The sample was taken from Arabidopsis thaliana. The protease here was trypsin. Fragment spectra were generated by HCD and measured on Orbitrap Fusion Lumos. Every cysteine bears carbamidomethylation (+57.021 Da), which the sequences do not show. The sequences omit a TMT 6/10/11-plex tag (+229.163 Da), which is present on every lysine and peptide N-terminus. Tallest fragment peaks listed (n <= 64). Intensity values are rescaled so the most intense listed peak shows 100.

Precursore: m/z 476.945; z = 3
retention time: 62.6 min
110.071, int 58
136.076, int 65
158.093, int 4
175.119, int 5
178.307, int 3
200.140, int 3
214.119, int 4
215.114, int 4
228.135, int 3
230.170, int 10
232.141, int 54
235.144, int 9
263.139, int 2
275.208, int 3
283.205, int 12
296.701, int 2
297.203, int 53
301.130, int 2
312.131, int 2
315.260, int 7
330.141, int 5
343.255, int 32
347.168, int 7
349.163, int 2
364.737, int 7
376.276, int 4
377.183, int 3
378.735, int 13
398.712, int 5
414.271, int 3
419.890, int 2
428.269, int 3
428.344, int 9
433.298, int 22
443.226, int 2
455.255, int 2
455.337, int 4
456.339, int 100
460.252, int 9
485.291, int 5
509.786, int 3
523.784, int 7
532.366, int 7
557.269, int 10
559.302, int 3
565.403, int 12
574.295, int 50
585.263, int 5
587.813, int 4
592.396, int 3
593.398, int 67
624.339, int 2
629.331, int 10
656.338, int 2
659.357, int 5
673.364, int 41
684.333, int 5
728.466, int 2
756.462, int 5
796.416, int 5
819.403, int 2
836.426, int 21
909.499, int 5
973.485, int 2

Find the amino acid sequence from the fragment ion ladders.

The 3+ precursor ion, m/z 476.945, has neutral mass 1427.813 Da.

y series read C-terminus first; origin at water plus a proton (19.018):
y1 175.119: +156.101 = R
y2 232.141: +57.022 = G
y3 347.168: +115.027 = D
y4 460.252: +113.084 = L/I
y5 574.295: +114.043 = N
y6 673.364: +99.069 = V
y7 836.426: +163.062 = Y
y8 973.485: +137.059 = H
Subtracting the last y ion from MH+: 455.34 = a mass that would fit L/I + L/I, after taking off the terminal +229.16

b series, reading in from the N-terminus, initial value a proton (1.007):
b1 343.255: +342.248 = L/I with the terminal +229.16
b2 456.339: +113.084 = L/I
b3 593.398: +137.059 = H
b4 756.462: +163.064 = Y

The peptide assignment is LIHYVNLDGR, for which the calculated mass is 1427.809 Da. The ladders do not distinguish L from I.

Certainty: 0.99
Identified fragments:
- 110.071: imm. H
- 136.076: imm. Y
- 158.093: y1-NH3
- 175.119: y1
- 200.140: int. NL-CO
- 214.119: int. VN
- 215.114: y2-NH3
- 228.135: int. NL
- 230.170: tag ion
- 232.141: y2
- 235.144: int. YV-CO
- 263.139: int. YV
- 297.203: b3 2+
- 301.130: int. HY
- 315.260: a1
- 330.141: y3-NH3
- 343.255: b1
- 347.168: y3
- 377.183: int. YVN
- 378.735: b4 2+
- 428.269: b5 2+
- 428.344: a2
- 443.226: y4-NH3
- 456.339: b2
- 460.252: y4
- 485.291: b6 2+
- 557.269: y5-NH3
- 565.403: a3
- 574.295: y5
- 593.398: b3
- 656.338: y6-NH3
- 673.364: y6
- 728.466: a4
- 756.462: b4
- 819.403: y7-NH3
- 836.426: y7
- 973.485: y8
Looks chimeric with: LSGGDHIHAGTVVGK, 4+, precursor 477.28. Ions: y1 376.276, y2 433.298, y3 532.366, b5 659.357, b6 796.416, b7 909.499